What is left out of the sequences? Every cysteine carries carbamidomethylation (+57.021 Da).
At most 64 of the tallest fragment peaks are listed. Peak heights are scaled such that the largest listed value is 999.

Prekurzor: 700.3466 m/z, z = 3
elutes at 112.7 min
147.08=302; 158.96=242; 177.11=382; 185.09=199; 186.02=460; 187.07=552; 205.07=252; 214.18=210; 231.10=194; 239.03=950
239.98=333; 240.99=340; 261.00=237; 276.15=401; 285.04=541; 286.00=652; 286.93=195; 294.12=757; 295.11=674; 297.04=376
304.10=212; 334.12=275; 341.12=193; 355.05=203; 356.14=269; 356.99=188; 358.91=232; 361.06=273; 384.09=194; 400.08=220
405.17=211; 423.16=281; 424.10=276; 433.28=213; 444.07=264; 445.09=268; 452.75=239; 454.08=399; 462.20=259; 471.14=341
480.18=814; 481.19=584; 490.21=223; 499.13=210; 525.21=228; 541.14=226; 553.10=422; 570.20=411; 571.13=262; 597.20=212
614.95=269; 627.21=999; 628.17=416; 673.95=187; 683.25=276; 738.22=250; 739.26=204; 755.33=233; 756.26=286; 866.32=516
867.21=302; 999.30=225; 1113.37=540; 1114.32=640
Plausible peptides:
  ADVANVVGFIDDQQFGEFK	99%
Mods: none; Calculated monoisotopic mass: 2098.0007 Da; Mass error: +8.2 ppm; Cleavages seen: 11 of 18; Protein: Uncharacterized protein ORF123 (ORF123, F1D1E6); Order not fixed by the main ion series: A1-D2, A4-N5, V7-I10, D11-Q13
Assigned peaks:
147.08 y1
158.96 a2
187.07 b2
276.15 y2-H2O
286.00 b3
294.12 y2
405.17 y3-H2O
423.16 y3
454.08 b5-NH3
462.20 y4-H2O
471.14 b5
480.18 y4
570.20 b6
627.21 y5
628.17 y5 isotope
755.33 y6
756.26 y13-H2O++
1113.37 y9

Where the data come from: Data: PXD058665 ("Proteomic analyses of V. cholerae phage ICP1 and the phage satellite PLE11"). Organisms in this study: Vibrio cholerae O1 biovar El Tor str. N16961 and Vibrio phage ICP1_2006_E. The sample: strain: ICP1_2006_Dha_E deltaCRISPR deltacas2-3; material: purified ICP1 virions; genotype: PLE-negative host; treatment: infection with ICP1_2006_Dha_E deltaCRISPR deltacas2-3 at MOI 2.5. Digest: trypsin. Acquired on Orbitrap Fusion Lumos with HCD. Fragment tolerance: 0.5 m/z.